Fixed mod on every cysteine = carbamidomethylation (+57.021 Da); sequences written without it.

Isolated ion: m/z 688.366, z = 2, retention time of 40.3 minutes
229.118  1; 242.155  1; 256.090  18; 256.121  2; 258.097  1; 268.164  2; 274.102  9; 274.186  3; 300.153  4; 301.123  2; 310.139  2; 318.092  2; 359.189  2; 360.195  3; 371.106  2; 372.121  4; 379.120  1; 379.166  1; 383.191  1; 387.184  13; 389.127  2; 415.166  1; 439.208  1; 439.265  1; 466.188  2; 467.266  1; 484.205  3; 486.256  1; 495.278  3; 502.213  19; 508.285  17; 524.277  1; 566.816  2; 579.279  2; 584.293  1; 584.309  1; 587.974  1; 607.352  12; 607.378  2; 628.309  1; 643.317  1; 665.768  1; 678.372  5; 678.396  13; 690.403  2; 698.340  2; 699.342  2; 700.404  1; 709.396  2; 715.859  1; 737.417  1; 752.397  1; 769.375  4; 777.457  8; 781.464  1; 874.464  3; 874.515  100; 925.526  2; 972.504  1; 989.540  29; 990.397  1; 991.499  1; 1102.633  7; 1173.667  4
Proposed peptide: DSALDPVAVAYVR (very high)
Mods: none; Bond coverage: 9 of 12; Protein: Uncharacterized protein (CCNA_01973, A0A0H3CAT3); Residues: 5-17; Species: Caulobacter vibrioides; Precursor neutral mass: 1374.717 Da; Order not shown by the fragments: D1-S2, A10-Y11, V12-R13
Annotated peaks: 229.118 int(LD) | 256.090 b3-H2O | 268.164 int(PVA) | 274.102 b3 | 274.186 y2 | 300.153 int(ALD) | 359.189 a4 | 383.191 int(DPVA) | 387.184 b4 | 484.205 b5-H2O | 495.278 y9^2+ | 502.213 b5 | 508.285 y4 | 607.352 y5 | 678.396 y6 | 698.340 b7 | 769.375 b8 | 777.457 y7 | 874.515 y8 | 972.504 y9-NH3 | 989.540 y9 | 1102.633 y10 | 1173.667 y11

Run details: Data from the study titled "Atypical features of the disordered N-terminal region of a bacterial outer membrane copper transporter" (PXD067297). Sample: Caulobacter vibrioides NA1000. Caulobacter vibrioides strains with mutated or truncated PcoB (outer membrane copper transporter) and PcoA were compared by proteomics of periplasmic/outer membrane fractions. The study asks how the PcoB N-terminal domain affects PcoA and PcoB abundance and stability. Proteins were proteolysed with trypsin. The spectra were recorded on timsTOF Pro.